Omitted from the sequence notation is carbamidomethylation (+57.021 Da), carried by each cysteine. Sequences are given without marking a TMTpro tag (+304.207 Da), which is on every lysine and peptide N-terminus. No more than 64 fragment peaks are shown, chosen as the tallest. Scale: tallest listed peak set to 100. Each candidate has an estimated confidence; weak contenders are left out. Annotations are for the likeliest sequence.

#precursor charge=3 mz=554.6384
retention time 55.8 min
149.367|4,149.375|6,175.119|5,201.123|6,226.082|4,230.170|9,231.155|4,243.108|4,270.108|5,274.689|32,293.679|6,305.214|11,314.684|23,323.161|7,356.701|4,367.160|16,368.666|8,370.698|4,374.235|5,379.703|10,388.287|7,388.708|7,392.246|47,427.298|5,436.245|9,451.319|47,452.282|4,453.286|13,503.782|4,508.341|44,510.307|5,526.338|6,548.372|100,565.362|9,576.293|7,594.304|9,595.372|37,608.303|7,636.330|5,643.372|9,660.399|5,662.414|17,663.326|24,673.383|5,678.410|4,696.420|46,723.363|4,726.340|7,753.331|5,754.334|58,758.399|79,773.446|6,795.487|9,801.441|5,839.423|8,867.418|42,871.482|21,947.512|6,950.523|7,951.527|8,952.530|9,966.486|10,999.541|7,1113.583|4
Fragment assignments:
y1: 451.319
y2: 508.341
y3: 595.372
y4: 696.420
y5: 795.487
b3: 594.304
b4: 754.334
b5: 867.418
b6: 966.486
y4-H2O: 678.410
b3-H2O: 576.293
a1: 392.246
a4: 726.340
a5: 839.423
intact tag: 305.214
Match: DSSCIVTSGK
Certainty: 98%
Could also be: none found
Modifications: only the fixed ones; Matched intensity: 41%; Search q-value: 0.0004; From protein: Echinoderm microtubule-associated protein-like 3 (EML3, Q32P44); Residues: 417-426

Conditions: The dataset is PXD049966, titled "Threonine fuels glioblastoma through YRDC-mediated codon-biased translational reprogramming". Species of origin: Homo sapiens. The protein sample was treated with trypsin for digestion. Spectra were acquired by HCD fragmentation; the instrument was Orbitrap Fusion Lumos.